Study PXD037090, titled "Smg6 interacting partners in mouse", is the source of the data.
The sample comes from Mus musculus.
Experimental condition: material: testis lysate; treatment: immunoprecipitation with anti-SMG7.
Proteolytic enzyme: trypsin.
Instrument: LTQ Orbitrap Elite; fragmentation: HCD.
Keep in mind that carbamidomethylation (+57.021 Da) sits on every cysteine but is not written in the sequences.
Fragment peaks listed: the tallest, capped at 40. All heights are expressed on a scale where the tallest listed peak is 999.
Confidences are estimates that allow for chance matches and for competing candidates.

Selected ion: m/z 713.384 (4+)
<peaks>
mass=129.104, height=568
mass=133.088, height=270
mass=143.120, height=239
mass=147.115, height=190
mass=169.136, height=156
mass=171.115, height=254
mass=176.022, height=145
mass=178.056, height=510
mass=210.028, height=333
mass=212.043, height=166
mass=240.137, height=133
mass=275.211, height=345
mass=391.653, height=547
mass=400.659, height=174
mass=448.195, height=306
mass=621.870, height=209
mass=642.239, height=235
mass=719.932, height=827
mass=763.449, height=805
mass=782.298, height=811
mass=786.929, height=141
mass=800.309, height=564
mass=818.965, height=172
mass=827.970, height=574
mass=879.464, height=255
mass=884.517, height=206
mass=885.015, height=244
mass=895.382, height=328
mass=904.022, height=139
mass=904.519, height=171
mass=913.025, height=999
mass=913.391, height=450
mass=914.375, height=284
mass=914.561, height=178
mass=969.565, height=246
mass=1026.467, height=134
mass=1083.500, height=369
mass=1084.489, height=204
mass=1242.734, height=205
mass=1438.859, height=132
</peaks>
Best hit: HCESQASLLGLESPVGTQSRPVLEKK, 90%
Modified residues: only the fixed ones | Cleavages seen: 11 of 25 | Protein match: RIKEN cDNA 4930407I10 gene (4930407I10Rik, D3Z5T8) | Position in protein: 1208-1233 | Taxon: Mus musculus | Order not fixed by the main ion series: H1-Q5, A6-S7, P14-V15, G16-E24
Identified fragments:
y1-18: 129.104
int(LG-28): 143.120
y1: 147.115
int(LG): 171.115
y2: 275.211
b7-18^2+: 391.653
b7^2+: 400.659
b8-18^2+: 448.195
y11^2+: 621.870
b5: 642.239
y13^2+: 719.932
y14^2+: 763.449
b7-18: 782.298
b7: 800.309
y15-18^2+: 818.965
y15^2+: 827.970
y16^2+: 884.517
y16^2+ isotope: 885.015
b8-18: 895.382
y17-18^2+: 904.022
y17-17^2+: 904.519
y17^2+: 913.025
b8: 913.391
y18^2+: 969.565
b10: 1083.500
y11: 1242.734
y13: 1438.859